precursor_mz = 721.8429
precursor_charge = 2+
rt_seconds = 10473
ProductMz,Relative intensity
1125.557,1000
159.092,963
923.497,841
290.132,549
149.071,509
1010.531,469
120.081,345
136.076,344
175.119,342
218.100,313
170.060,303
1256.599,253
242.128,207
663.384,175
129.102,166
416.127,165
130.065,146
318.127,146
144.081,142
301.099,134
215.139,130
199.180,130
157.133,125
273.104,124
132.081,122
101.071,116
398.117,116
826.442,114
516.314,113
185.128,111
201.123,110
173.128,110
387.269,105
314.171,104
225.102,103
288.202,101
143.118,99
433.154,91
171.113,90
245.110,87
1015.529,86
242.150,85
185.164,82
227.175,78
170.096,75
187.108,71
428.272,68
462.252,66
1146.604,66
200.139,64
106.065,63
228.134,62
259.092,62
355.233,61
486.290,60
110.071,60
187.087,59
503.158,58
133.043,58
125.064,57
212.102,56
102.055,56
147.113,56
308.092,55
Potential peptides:
1. WMDSPYFEVIR (confidence 99%)
Calculated monoisotopic mass: 1441.6700 Da
Precursor error: +0.8 ppm
Bonds covered: 10 of 10
Fragment matches:
mz,ion
102.055,imm. E
120.081,imm. F
136.076,imm. Y
159.092,imm. W
175.119,y1
288.202,y2
290.132,a2
318.127,b2
387.269,y3
433.154,b3
462.252,y7^2+
516.314,y4
663.384,y5
826.442,y6
923.497,y7
1010.531,y8
1125.557,y9
1256.599,y10

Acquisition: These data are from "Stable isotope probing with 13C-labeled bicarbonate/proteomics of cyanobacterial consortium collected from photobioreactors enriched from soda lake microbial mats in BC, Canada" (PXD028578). The biological source of the sample is Phormidium sp. OSCR. Recorded for this sample: material: cell pellet; treatment: 13C-bicarbonate (2% 13C); setting: stirred photobioreactor, 16:8 h light:dark. Peptides were produced with trypsin as the protease. Spectra were recorded on Q Exactive using HCD fragmentation.